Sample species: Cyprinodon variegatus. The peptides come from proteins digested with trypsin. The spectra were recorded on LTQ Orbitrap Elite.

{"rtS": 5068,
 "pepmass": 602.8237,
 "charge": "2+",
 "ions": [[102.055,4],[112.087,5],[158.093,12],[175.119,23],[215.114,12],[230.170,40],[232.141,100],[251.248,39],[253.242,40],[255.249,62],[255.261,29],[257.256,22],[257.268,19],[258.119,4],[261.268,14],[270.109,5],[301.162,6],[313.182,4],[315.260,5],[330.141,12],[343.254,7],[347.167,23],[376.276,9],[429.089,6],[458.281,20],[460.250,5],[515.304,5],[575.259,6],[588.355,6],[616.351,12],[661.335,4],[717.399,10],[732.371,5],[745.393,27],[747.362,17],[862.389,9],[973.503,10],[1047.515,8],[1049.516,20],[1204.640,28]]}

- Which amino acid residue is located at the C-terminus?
  It is arginine (R).

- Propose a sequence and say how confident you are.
  [+229.1629]-LDGTELN[+0.9840]GR (confidence 99%)

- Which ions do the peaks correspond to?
  - y2, 232.141
- whole tag, 230.170
- precursor, 1204.640
- b5, 745.393
- y3, 347.167
- y1, 175.119
- b2, 458.281
- y7, 747.362
- b4, 616.351
- y1-17, 158.093
- y2-17, 215.114
- y3-17, 330.141
- a5, 717.399
- b7, 973.503
- y8, 862.389
- b1, 343.254
- a4, 588.355
- y4, 460.250
- b3, 515.304
- a1, 315.260
- imm. R-17, 112.087
- imm. E, 102.055

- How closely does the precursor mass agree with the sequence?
  Calculated m/z 602.8222 implies an error of +2.5 ppm.

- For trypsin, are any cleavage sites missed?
  None present.

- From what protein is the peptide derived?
  Serine and arginine rich splicing factor 5a (A0A3Q2GM83), residues 176 to 184.